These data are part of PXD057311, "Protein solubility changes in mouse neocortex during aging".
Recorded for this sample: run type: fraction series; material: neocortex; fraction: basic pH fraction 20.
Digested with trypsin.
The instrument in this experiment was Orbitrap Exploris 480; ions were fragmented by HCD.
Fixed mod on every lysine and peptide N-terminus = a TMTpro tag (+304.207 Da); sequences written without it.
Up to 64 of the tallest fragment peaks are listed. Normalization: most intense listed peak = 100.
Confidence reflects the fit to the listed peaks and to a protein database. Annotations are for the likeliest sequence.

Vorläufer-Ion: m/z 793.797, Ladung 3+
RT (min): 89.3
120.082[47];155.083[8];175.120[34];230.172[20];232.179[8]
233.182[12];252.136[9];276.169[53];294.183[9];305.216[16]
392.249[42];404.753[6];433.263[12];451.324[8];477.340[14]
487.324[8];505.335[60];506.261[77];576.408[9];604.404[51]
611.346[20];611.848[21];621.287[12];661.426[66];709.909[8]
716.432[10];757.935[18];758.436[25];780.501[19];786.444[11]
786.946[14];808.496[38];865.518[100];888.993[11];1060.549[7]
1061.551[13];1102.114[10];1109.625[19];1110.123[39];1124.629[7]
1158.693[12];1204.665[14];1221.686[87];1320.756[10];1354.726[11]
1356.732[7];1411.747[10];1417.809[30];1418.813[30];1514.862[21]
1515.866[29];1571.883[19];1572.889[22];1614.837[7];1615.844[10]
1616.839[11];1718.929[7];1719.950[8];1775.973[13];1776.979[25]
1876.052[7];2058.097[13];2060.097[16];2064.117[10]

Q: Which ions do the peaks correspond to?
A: 120.082: immonium F, 155.083: internal GP, 175.120: y1+, 252.136: internal GPP, 276.169: y2+, 294.183: internal PPV, 305.216: whole tag, 392.249: b1+, 477.340: a2+, 487.324: b2-H2O+, 505.335: b2+, 506.261: y4+, 576.408: a3+, 604.404: b3+, 611.346: y8++, 611.848: y8++ isotope, 621.287: y5+, 661.426: b4+, 716.432: internal PAKD, 757.935: y11++, 758.436: y11++ isotope, 780.501: a5+, 786.444: y12++, 786.946: y12++ isotope, 808.496: b5+, 865.518: b6+, 1124.629: y7+, 1158.693: b9+, 1204.665: y8-NH3+, 1221.686: y8+, 1320.756: y9+, 1417.809: y10+, 1418.813: y10+ isotope, 1514.862: y11+, 1515.866: y11+ isotope, 1571.883: y12+, 1572.889: y12+ isotope, 1775.973: y14+, 1776.979: y14+ isotope

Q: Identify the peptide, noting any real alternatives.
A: SLVGFGPPVPAKDTETR (confidence 0.99)

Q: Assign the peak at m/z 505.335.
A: Peak m/z 505.335 -> b2+: the first 2 residues (SL), charge 1+.